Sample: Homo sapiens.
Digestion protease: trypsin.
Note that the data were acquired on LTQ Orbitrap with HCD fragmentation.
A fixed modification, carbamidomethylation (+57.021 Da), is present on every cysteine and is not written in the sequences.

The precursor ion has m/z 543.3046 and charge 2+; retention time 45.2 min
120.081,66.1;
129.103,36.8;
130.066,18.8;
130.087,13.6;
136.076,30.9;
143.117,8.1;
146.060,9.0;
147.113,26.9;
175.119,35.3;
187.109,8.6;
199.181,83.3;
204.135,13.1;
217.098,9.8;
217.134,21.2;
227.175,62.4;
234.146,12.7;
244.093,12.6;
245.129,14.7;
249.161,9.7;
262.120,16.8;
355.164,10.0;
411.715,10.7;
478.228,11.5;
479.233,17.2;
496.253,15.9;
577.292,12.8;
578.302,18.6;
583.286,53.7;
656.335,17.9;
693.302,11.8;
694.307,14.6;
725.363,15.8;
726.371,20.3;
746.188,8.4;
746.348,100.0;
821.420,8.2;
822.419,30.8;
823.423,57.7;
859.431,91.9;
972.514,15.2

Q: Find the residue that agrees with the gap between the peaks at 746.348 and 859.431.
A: The separation is 113.083, consistent with leucine or isoleucine (L/I) at residue mass 113.084.

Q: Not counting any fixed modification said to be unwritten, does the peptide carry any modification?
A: Nope.

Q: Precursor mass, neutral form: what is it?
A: First m/z − 1.00728, then × 2: 1084.595 Da.

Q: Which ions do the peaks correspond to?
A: y1+ = 175.119, y4+ = 496.253, y5+ = 583.286, y6+ = 746.348, y7+ = 859.431, y8+ = 972.514, b2+ = 227.175, a2+ = 199.181, Y immonium = 136.076

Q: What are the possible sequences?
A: LLIYSASYR (almost certain)

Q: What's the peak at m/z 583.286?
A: m/z 583.286 represents y5+, namely the last 5 residues (SASYR), charge 1+.